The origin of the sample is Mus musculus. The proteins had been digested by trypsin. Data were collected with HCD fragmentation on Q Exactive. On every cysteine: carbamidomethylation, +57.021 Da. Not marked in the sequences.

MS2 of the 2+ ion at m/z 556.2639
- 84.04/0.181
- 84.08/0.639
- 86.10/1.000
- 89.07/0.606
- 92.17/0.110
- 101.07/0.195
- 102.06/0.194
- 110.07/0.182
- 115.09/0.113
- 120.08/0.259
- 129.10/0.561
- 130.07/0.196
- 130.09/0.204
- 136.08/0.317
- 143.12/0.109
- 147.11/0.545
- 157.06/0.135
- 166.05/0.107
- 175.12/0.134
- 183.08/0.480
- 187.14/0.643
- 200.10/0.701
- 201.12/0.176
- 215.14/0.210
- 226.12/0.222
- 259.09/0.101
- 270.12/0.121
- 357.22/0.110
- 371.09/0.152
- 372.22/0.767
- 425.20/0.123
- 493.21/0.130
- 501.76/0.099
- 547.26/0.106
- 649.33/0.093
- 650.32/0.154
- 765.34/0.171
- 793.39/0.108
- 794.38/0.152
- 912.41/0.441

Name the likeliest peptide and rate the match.
AQFDYDPQK
Estimated confidence: very high, 99%
Other candidates: none close

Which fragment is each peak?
[(84.04, "Imm-Q-17"), (84.08, "Imm-K-17"), (101.07, "Imm-Q"), (120.08, "Imm-F"), (129.10, "y(1)-18"), (130.09, "y(1)-17"), (136.08, "Imm-Y"), (147.11, "y(1)"), (183.08, "b(2)-17"), (200.10, "b(2)"), (372.22, "y(3)"), (547.26, "prec-18^2+"), (650.32, "y(5)"), (765.34, "y(6)"), (912.41, "y(7)")]